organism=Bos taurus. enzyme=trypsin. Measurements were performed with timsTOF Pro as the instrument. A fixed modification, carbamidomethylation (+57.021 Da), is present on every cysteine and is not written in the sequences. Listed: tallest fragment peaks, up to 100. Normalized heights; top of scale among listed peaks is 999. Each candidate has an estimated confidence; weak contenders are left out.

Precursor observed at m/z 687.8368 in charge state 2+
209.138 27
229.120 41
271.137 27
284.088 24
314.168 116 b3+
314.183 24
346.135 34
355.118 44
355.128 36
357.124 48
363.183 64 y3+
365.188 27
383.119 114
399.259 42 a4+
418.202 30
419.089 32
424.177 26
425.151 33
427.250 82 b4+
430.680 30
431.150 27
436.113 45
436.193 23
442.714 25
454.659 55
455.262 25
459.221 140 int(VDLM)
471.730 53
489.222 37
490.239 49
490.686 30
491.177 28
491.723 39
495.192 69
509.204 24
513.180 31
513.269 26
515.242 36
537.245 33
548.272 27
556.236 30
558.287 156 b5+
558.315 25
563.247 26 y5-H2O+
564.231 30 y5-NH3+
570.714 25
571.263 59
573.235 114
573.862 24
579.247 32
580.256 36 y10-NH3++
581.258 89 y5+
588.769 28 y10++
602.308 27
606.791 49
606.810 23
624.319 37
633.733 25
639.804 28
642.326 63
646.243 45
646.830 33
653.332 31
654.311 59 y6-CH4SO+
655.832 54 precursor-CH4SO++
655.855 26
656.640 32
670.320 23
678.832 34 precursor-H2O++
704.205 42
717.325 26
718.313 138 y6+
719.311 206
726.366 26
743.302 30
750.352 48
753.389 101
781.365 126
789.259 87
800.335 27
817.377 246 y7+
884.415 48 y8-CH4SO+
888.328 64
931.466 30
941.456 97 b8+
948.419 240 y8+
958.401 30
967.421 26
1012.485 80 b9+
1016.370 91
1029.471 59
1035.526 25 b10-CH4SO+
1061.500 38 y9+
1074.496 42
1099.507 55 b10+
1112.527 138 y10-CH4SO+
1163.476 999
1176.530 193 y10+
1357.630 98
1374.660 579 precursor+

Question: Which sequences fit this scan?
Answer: VVDLMVHM(+15.99)ASKE
Match confidence: high, 99%

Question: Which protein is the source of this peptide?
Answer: Glyceraldehyde-3-phosphate dehydrogenase (GAPDH, P10096), residues 322 to 333.

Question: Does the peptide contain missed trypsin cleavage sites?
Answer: The chain stayed uncut after K11, which makes 1.